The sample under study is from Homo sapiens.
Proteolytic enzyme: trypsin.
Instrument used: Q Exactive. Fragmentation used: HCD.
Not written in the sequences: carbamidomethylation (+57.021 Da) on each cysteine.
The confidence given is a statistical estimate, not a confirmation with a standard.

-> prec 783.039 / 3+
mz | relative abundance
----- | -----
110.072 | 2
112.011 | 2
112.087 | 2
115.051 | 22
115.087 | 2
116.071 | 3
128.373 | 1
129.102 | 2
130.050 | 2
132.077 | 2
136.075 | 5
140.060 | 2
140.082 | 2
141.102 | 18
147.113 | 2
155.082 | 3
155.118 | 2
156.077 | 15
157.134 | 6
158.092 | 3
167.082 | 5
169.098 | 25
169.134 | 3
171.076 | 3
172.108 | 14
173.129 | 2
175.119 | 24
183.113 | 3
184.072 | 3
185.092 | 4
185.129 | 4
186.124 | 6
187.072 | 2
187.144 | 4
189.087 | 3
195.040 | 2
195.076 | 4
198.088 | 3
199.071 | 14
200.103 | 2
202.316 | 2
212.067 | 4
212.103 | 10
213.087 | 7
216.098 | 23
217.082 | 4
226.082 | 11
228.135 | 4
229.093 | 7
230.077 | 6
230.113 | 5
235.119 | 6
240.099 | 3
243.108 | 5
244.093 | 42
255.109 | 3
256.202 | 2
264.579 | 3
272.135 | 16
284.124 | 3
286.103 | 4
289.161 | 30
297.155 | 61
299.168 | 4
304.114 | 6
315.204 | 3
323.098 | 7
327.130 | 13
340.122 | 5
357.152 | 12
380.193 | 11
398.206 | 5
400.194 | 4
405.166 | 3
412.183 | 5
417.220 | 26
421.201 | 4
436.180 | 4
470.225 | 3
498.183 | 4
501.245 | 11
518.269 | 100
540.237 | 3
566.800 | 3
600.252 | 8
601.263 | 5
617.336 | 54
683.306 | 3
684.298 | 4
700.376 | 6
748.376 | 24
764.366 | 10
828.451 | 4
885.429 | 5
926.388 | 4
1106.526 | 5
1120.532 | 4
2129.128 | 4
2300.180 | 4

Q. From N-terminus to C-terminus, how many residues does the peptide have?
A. The peptide has 21 residues.

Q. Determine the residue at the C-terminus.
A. R, arginine.

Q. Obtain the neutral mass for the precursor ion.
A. Take the m/z, subtract 1.00728, multiply what remains by 3, and you get 2346.095 Da.

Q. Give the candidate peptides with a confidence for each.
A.
  [Carbamyl]-ADPAQTSDTLALNNQM[Oxidation]VTQNR (90%)

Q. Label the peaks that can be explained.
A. 112.087 immonium R-NH3, 115.051 b1, 158.092 y1-NH3, 175.119 y1, 212.067 b2-H2O, 230.077 b2, 272.135 y2-NH3, 284.124 int DPA, 286.103 int TSD-H2O, 289.161 y2, 297.155 int PAQ, 304.114 int TSD, 327.130 b3, 357.152 int NNQ, 398.206 int PAQT, 400.194 y3-NH3, 412.183 int DPAQ, 417.220 y3, 501.245 y4-NH3, 518.269 y4, 617.336 y5, 700.376 y6-CH4SO, 764.366 y6

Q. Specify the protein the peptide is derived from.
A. DNA repair protein RAD52 homolog (RAD52, P43351), residues 349 to 369.

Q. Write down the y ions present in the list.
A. y1, y2, y3, y4, y5 and y6.

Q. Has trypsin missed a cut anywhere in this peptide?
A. Missed sites: 0.

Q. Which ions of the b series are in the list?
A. b1, b2 and b3.